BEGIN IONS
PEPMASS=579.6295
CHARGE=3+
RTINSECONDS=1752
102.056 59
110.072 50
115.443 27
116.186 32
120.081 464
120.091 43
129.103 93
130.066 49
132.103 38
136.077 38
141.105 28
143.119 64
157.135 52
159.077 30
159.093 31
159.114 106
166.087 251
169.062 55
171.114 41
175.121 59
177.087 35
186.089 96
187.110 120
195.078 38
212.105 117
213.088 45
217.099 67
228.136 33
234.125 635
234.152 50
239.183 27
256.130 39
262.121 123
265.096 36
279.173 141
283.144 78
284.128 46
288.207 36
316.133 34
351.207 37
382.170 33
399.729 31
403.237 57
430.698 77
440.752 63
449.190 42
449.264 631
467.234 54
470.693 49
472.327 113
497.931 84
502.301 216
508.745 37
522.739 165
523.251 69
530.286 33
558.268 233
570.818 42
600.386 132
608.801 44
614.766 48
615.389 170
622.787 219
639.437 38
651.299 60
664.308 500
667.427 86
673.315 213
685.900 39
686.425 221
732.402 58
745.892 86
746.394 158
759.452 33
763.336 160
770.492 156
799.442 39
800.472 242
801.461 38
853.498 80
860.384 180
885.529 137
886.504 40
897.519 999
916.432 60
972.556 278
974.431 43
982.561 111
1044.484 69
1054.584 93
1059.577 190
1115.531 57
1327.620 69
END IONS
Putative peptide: VALGHHADDQAETILF
Probability correct: 0.99
Close rivals: -
Theoretical neutral mass: 1735.8529 Da | Precursor mass error: +7.9 ppm | Explained intensity: 23% | Bond coverage: 8 of 15 | Observed mass: 1735.867 Da | Order not shown by the fragments: V1-A2, L3-D9
Fragment matches: 102.056: immonium E, 110.072: immonium H, 120.081: immonium F, 143.119: a2, 166.087: y1, 171.114: b2, 279.173: y2, 558.268: b11++, 622.787: b12++, 664.308: b13-H2O++, 673.315: b13++, 916.432: b9, 1044.484: b10, 1115.531: b11, 1327.620: b13-H2O

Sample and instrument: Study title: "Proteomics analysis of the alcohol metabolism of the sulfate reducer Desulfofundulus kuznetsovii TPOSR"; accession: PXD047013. This sample is of Desulfofundulus sp. TPOSR origin. The sample: strain: TPOSR (DSM 110707); genome: GCF_011393055.1; material: cells; time: mid-exponential phase. The protease here was trypsin. These are HCD spectra acquired on Orbitrap Exploris 480.